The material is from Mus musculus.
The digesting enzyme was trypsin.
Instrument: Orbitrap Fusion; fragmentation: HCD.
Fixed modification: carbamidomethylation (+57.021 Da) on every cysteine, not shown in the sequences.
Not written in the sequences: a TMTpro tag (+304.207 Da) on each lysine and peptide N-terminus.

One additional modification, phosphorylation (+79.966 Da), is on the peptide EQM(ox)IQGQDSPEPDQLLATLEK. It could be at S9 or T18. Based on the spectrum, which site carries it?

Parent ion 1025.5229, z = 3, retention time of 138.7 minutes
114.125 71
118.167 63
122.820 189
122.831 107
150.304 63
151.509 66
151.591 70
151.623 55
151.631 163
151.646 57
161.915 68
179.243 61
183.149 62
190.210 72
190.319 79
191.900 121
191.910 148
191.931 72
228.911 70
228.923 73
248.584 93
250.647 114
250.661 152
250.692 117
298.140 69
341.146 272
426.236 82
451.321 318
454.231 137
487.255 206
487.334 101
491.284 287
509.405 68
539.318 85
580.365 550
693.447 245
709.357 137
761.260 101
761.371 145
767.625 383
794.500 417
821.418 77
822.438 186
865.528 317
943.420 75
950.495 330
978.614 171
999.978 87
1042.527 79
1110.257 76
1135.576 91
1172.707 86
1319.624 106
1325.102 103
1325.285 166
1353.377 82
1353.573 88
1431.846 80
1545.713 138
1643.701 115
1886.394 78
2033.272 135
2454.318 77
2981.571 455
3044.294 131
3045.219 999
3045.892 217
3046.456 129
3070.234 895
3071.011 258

ion(s): y4 at 794.500, y5 at 865.528 and y6 at 978.614 | fits: S9 | does not fit: T18. With the modification at S9, the peptide reads EQM(ox)IQGQDS(ph)PEPDQLLATLEK.

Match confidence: 90%
Ions assigned: 451.321: y1, 580.365: y2, 693.447: y3, 794.500: y4, 865.528: y5, 978.614: y6, 1431.846: y10, 709.357: b3, 822.438: b4, 950.495: b5, 1135.576: b7, 1643.701: b11, 1319.624: b9-H3PO4, 1545.713: b11-H3PO4, 341.146: int. PDQ, 454.231: int. PDQL